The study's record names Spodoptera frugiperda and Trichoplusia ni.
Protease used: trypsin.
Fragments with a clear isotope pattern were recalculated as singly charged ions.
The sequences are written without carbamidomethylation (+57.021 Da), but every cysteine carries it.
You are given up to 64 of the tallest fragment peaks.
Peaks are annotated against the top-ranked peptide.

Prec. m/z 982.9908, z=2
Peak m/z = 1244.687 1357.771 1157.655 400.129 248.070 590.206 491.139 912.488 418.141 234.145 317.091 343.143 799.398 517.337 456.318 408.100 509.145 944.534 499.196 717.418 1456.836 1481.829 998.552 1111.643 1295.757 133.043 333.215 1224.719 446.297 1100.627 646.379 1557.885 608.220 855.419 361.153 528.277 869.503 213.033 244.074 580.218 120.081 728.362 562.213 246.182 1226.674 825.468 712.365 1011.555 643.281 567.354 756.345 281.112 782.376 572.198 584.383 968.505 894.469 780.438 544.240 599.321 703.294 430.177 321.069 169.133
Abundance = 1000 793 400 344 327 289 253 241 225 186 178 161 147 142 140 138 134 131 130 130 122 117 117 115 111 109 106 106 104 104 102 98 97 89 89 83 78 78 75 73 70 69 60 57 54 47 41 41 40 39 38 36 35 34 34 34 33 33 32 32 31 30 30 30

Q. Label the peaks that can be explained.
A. 234.145 (y2+), 333.215 (y3+), 446.297 (y4+), 517.337 (y5+), 646.379 (y6+), 717.418 (y7+), 944.534 (y9+), 1100.627 (y11+), 1157.655 (y12+), 1244.687 (y13+), 1357.771 (y14+), 1456.836 (y15+), 1557.885 (y16+), 248.070 (b2+), 408.100 (b3+), 509.145 (b4+), 608.220 (b5+), 1226.674 (y13-H2O+), 491.139 (b4-H2O+), 590.206 (b5-H2O+), 703.294 (b6-H2O+), 321.069 (internal CC), 343.143 (internal CTV-H2O), 361.153 (internal CTV), 133.043 (C(cam) immonium)

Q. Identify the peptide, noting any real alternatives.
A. SCCTVISGGVNLAEALVSK (prob. 99%)

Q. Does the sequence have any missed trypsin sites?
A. The peptide contains none.

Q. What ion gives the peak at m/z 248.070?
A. For m/z 248.070, the assignment is b2+: the first 2 residues (SC), charge 1+.

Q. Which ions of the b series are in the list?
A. b2, b3, b4 and b5.

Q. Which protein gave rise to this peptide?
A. Staphylococcal nuclease domain-containing protein 1 (LOC113498757, A0A7E5W287, Trichoplusia ni), residues 422 to 440.